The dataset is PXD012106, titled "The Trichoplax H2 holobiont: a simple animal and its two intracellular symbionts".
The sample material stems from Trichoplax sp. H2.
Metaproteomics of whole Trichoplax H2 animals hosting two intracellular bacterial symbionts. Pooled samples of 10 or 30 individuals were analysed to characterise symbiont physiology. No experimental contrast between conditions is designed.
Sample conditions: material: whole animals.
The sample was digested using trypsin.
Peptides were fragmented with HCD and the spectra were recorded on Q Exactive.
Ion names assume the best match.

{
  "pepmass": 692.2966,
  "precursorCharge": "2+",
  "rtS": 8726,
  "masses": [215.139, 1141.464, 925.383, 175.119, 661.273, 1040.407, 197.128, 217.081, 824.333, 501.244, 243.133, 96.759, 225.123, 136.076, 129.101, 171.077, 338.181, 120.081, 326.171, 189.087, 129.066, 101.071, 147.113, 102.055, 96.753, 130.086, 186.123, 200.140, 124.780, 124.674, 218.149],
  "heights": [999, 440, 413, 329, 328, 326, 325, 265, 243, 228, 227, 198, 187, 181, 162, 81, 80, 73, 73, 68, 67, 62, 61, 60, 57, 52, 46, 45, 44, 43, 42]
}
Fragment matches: 175.119 y1 +R, 338.181 y2 +Y, 501.244 y3 +Y, 661.273 y4 +C[Carbamidomethyl], 824.333 y5 +Y, 925.383 y6 +T, 1040.407 y7 +D, 1141.464 y8 +T, 243.133 b2 +EL, 225.123 b2-H2O, 326.171 b3-H2O, 102.055 a1, 215.139 a2, 189.087 internal-TD-CO, 217.081 internal-TD, 136.076 immonium Y
ID: ELTDTYC[Carbamidomethyl]YYR
Confidence: secure
Mods: carbamidomethylation on C7; Formula: C61H86N14O21S; Theoretical neutral mass: 1382.5813 Da; Cleavages seen: 8 of 9; Source protein: Acyl-CoA dehydrogenase family member 11 (TRIADDRAFT_22230, B3RRY6); Neutral mass: 1382.579 Da; Residues whose order the peaks leave open: E1-L2